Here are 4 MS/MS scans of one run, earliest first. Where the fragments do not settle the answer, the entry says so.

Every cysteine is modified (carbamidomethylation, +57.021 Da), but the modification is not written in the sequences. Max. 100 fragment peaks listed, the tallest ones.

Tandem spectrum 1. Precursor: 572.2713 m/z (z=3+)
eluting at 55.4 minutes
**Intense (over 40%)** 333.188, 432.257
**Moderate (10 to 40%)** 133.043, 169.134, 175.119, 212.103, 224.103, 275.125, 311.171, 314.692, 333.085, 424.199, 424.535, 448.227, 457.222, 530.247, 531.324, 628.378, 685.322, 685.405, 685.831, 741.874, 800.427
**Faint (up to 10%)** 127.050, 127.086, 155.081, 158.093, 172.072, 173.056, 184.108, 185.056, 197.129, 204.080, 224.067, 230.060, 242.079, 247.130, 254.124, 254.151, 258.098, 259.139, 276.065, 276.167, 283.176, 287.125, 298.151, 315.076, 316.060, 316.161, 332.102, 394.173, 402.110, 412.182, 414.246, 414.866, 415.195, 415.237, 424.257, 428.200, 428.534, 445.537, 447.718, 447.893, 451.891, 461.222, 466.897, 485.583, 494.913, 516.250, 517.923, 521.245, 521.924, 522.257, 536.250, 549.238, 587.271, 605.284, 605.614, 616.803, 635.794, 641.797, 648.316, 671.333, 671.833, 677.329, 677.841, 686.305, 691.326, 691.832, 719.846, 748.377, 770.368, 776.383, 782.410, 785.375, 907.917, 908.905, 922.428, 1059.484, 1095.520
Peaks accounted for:
* 175.119 = y1 +R
* 276.167 = y2 +T
* 333.188 = y3 +G
* 432.257 = y4 +V
* 531.324 = y5 +V
* 628.378 = y6 +P
* 314.692 = y6^2
* 685.405 = y7 +G
* 212.103 = b2 +PN
* 311.171 = b3 +V
* 424.257 = b4 +I
* 158.093 = y1-17
* 259.139 = y2-17
* 316.161 = y3-17
* 414.246 = y4-18
* 782.410 = y8-17
* 184.108 = a2
* 283.176 = a3
* 127.086 = GP-28 internal
* 155.081 = GP internal
* 169.134 = PV-28 internal
* 172.072 = NG internal
* 173.056 = DG internal
* 197.129 = PV internal
* 254.151 = GPV internal
* 276.065 = CD internal
* 332.102 = GCN internal
* 333.085 = CDG internal
* 133.043 = imm(C(cam))
Call: PNVICDGCNGPVVGTR
Estimated confidence: 0.99
Formula: C69H115N23O24S2
Mass error: -0.4 ppm
Bonds covered: 10 of 15
Protein's organism: Homo sapiens
Cleavage: one end was not made by the enzyme
Residues the ladder does not order: P1-N2, C5-N9

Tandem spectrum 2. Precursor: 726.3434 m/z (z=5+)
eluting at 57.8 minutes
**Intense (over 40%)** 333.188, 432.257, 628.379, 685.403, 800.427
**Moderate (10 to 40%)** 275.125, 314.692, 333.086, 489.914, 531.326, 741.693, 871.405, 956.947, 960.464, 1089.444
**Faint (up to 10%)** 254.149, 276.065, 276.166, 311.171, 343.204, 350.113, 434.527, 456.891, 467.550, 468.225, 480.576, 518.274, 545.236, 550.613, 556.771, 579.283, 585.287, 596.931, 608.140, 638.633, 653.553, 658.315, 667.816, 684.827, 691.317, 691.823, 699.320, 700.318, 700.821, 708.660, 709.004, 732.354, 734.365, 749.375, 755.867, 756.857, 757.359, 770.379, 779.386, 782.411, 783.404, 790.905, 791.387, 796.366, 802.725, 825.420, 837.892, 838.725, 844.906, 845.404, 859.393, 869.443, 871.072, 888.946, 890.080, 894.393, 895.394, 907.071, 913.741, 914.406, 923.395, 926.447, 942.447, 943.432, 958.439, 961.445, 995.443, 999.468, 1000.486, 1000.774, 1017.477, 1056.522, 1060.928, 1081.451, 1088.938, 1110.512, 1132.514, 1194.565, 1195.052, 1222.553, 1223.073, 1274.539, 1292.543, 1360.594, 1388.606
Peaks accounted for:
* 276.166 = y2 +TR
* 333.188 = y3 +G
* 432.257 = y4 +V
* 531.326 = y5 +V
* 628.379 = y6 +P
* 314.692 = y6^2
* 685.403 = y7 +G
* 343.204 = y7^2
* 800.427 = y8 +N(+0.98)
* 960.464 = y9 +C
* 1017.477 = y10 +G
* 1132.514 = y11 +D
* 1292.543 = y12 +C
* 700.318 = y19^3
* 956.947 = b16^2
* 708.660 = b18^3 +PN
* 741.693 = b19^3 +V
* 779.386 = b20^3 +I
* 871.072 = b22^3 +CD
* 890.080 = b23^3 +G
* 1000.774 = b26^3 +CN(+0.98)G
* 782.411 = y8-18
* 783.404 = y8-17
* 942.447 = y9-18
* 943.432 = y9-17
* 999.468 = y10-18
* 1274.539 = y12-18
* 1388.606 = y13-17
* 585.287 = b5-18
* 699.320 = b12-18^2
* 254.149 = GPV internal
* 276.065 = CD internal
* 311.171 = PNV internal
* 333.086 = CDG internal
* 871.405 = b22^3 iso1
Call: DHRPPCAQEAPRNM(+15.99)VHPNVICDGCN(+0.98)GPVVGTR
Estimated confidence: 0.90
Formula: C147H235N51O49S4
Mass error: +12.6 ppm
Bonds covered: 15 of 31
Protein's organism: Homo sapiens
Residues the ladder does not order: D1-N13, M14-H16, P17-N18, T31-R32

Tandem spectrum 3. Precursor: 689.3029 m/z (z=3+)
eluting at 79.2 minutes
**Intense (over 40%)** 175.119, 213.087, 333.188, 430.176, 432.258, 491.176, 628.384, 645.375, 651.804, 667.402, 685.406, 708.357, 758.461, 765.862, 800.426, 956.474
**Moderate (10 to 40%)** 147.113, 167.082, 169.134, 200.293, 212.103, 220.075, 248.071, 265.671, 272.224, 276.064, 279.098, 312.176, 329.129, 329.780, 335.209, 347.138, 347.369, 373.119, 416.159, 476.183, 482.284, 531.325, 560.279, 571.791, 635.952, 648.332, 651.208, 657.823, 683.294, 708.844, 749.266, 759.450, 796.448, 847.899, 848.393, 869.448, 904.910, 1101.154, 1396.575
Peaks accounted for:
* 175.119 = y1 +R
* 312.176 = y2 +H
* 482.284 = y4 +GL
* 667.402 = y6 +GK
* 796.448 = y7 +E
* 956.474 = y8 +C
* 571.791 = y10^2 +SV
* 651.804 = y11^2 +C
* 708.357 = y12^2 +L
* 765.862 = y13^2 +D
* 904.910 = y15^2 +DY
* 373.119 = b3 +CPD
* 651.208 = b5 +YD
* 683.294 = prec-18^3
* 329.129 = CSV-18 internal
* 347.138 = CSV internal
* 476.183 = DLCS internal
* 491.176 = PDYD internal
Call: CPDYDLCSVCEGKGLHR
Estimated confidence: 0.99
Formula: C84H132N26O29S3
Mass error: +2.6 ppm
Bonds covered: 12 of 16
Protein's organism: Homo sapiens
Cleavage: one end was not made by the enzyme
Residues the ladder does not order: C1-P2, S8-V9, G12-K13, G14-L15

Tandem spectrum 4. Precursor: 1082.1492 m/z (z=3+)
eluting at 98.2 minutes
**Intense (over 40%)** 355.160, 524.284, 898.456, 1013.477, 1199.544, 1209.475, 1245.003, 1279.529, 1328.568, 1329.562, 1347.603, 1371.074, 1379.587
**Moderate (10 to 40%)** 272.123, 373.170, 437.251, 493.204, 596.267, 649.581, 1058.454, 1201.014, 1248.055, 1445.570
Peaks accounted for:
* 437.251 = y3 +VYR
* 524.284 = y4 +S
* 898.456 = y7 +CTL
* 1013.477 = y8 +D
* 1199.544 = y10 +GE
* 1328.568 = y11 +E
* 1058.454 = y18^2
* 1279.529 = y22^2
* 1379.587 = y24^2 +TV
* 272.123 = b3 +VGD
* 373.170 = b4 +T
* 1371.074 = y24-17^2
* 355.160 = b4-18
* 1245.003 = b23-17^2
* 1329.562 = y11 iso1
Call: VGDTITVAAWNHSASM(+15.99)EEEGEDCTLSVYR at M+1
Estimated confidence: 0.65
Close rivals: VGDTITVAAW(+15.99)NHSASMEEEGEDCTLSVYR at M+1 (prob. 0.20)
Protein's organism: Homo sapiens

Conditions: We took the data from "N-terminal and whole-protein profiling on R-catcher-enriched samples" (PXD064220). Material from Homo sapiens was analysed. Sample conditions: material: cell line lysate, R-catcher-enriched proteins; treatment: R-catcher pull-down (N-terminal arginylation binder); extract: whole-protein tryptic digest, high-pH RPLC fractionated; fraction: high-pH fraction 01. Digested with trypsin. Precursors were fragmented using HCD; instrument: Q Exactive.